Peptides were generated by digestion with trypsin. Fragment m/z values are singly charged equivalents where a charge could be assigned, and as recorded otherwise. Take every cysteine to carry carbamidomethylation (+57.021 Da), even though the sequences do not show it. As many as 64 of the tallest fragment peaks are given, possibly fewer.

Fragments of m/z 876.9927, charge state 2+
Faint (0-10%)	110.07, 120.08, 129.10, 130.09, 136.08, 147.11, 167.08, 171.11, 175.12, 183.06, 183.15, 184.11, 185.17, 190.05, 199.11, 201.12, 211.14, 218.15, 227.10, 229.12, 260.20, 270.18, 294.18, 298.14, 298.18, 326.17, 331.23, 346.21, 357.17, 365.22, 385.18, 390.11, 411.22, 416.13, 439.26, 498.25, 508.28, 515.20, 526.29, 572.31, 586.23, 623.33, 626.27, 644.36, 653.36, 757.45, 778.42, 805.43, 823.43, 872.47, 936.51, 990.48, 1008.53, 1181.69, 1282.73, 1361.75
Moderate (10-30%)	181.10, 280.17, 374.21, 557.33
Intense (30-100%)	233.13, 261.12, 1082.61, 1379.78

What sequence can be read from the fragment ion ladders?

In neutral form, the 2+ precursor at m/z 876.9927 has a mass of 1751.971 Da.

y series | from C-terminus | start H2O + H+ (19.018):
y1 147.11: +128.09 = K
y2 260.20: +113.09 = L/I
y3 331.23: +71.03 = A
y5 557.33: +226.10 = a mass that would fit E + P
y6 644.36: +87.03 = S
y7 757.45: +113.09 = L/I
y8 872.47: +115.02 = D
y10 1082.61: +210.14 = a mass that would fit L/I + P
y11 1181.69: +99.08 = V
y12 1282.73: +101.04 = T
y13 1379.78: +97.05 = P
From the last y ion to the intact peptide (MH+): 373.20 = a stretch of undetermined residues

Reading the b ions from the N-terminus, with a proton (1.007) as the start:
b2 261.12: +260.11 = a mass that would fit L/I + M(+15.99), or P + Y
b3 374.21: +113.09 = L/I
b5 572.31: +198.10 = a mass that would fit P + T

Reading, N- to C-terminus: <260.11>LPTV<210.14>DLS<226.10>ALK (unresolved stretches are given as masses). Mass does not tell L from I, so L stands for either.

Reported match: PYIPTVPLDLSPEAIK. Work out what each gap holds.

The gap of 260.11 is PY, calculated 260.116.
The gap of 210.14 is PL, calculated 210.137.
The gap of 226.10 is PE, calculated 226.095.
The whole peptide comes to 1751.971 Da, against 1751.971 measured.

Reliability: very strong, 99%
Matched peaks: 261.12 (b2), 233.13 (a2), 1082.61 (y10), 1379.78 (y13), 557.33 (y5), 374.21 (b3), 181.10 (int(PT-18)), 280.17 (int(PTV-18)), 644.36 (y6), 136.08 (immonium Y), 757.45 (y7), 199.11 (int(PT)), 326.17 (int(PLD)), 526.29 (int(PLDLS)), 147.11 (y1), 129.10 (y1-18), 298.14 (int(PEA)), 872.47 (y8), 298.18 (int(PTV)), 130.09 (y1-17), 183.15 (int(IP-28)), 171.11 (int(PT-28)), 439.26 (int(PLDL)), 211.14 (int(IP)), 331.23 (y3), 346.21 (a3), 227.10 (int(PE)), 1181.69 (y11), 229.12 (int(LD)), 1282.73 (y12), 260.20 (y2), 201.12 (int(TV)), 653.36 (b6-18), 572.31 (b5)